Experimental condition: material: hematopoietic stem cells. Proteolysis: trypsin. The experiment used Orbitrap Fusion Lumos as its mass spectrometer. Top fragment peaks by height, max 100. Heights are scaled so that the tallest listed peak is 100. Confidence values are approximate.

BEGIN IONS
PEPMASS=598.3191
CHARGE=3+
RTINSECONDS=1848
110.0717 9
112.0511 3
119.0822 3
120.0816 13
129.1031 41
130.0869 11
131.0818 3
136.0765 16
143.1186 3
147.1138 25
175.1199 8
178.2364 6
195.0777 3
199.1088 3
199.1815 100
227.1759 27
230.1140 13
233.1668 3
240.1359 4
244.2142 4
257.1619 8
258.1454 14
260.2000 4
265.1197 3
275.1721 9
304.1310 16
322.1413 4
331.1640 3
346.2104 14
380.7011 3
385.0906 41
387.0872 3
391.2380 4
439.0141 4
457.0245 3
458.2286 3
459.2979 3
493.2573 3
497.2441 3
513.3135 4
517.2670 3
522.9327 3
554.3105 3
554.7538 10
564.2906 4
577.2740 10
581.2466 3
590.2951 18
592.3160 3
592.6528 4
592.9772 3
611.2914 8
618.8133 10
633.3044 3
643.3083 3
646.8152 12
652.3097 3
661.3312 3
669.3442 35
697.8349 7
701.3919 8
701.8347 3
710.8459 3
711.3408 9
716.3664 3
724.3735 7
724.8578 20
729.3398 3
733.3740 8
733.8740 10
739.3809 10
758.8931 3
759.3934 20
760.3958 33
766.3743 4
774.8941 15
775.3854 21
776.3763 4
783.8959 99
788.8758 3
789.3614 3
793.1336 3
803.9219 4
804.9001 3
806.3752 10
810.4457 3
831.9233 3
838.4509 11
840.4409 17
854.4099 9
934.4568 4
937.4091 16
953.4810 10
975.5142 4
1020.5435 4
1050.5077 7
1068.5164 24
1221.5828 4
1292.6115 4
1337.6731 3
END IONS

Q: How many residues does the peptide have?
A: Peptide length = 15 residues.

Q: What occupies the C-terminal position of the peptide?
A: Lysine, symbol K.

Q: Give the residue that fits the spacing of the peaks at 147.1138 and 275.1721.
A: Measured gap 128.0583 versus residue mass 128.0586: a match to glutamine (Q).

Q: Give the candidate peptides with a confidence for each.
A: LITQTFNHHNQLAQK
Chance of being right: 99%

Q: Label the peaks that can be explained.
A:
110.0717  imm(H)
120.0816  imm(F)
129.1031  y1-H2O
130.0869  y1-NH3
147.1138  y1
199.1815  a2
227.1759  b2
230.1140  int. TQ
257.1619  y2-H2O
258.1454  y2-NH3
275.1721  y2
331.1640  int. TQT
346.2104  y3
459.2979  y4
522.9327  y13+++
592.3160  precursor-H2O+++
592.6528  precursor-NH3+++
618.8133  y10++
669.3442  y11++
701.3919  y6
724.3735  b12++
724.8578  y12-NH3++
733.3740  y12++
733.8740  y12++ M+1
774.8941  y13-H2O++
775.3854  y13-NH3++
783.8959  y13++
831.9233  y14-NH3++
838.4509  y7
840.4409  y14++
975.5142  y8
1337.6731  y11